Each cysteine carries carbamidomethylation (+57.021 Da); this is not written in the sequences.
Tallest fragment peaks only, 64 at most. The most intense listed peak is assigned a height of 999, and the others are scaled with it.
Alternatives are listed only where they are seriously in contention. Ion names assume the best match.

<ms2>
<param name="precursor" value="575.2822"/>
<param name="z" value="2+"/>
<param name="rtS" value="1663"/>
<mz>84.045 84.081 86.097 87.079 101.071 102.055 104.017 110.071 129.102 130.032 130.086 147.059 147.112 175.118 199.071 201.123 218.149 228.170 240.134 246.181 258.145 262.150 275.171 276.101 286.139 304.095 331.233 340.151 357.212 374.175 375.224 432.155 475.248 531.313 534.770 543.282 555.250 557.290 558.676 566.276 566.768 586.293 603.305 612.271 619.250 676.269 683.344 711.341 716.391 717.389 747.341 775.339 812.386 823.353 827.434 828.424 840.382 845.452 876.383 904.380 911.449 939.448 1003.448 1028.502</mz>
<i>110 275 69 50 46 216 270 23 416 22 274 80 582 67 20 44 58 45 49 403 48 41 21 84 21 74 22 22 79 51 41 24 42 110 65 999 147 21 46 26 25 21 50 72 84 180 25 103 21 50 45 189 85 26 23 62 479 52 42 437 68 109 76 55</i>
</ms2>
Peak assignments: y1+ +K = 147.112, y2+ +V = 246.181, y3+ +E = 375.224, y5+ +GV = 531.313, b5+ = 619.250, b6+ +G = 676.269, b7+ +V = 775.339, b8+ +E = 904.380, b9+ +V = 1003.448, y1-H2O+ = 129.102, y1-NH3+ = 130.086, y2-H2O+ = 228.170, y3-H2O+ = 357.212, b5-CH4SO+ = 555.250, b6-CH4SO+ = 612.271, b7-CH4SO+ = 711.341, b8-CH4SO+ = 840.382, b9-CH4SO+ = 939.448, a7+ = 747.341, a8+ = 876.383, precursor-CH4SO++ = 543.282, precursor-H2O++ = 566.276, precursor-NH3++ = 566.768, GVE internal = 286.139, imm(E-H2O) = 84.045, imm(K-NH3) = 84.081, imm(E) = 102.055
Candidates, best first:
1) RM[Oxidation]EADGVEVK - 99%
Chemical formula: C46H80N14O18S; Theoretical neutral mass: 1148.5496 Da; Matched intensity: 75%; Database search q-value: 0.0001; Organism: Mus musculus

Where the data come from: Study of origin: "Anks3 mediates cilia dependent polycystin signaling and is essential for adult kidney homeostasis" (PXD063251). The sample derives from Mus musculus. The sample: strain: Pkd1 flox/flox; Pax8rtTA; TetOCre; material: primary kidney cell culture; extract: anti-Anks3 immunoprecipitate, 75 kDa gel band. Digested with trypsin. Analysis was carried out on Q Exactive Plus.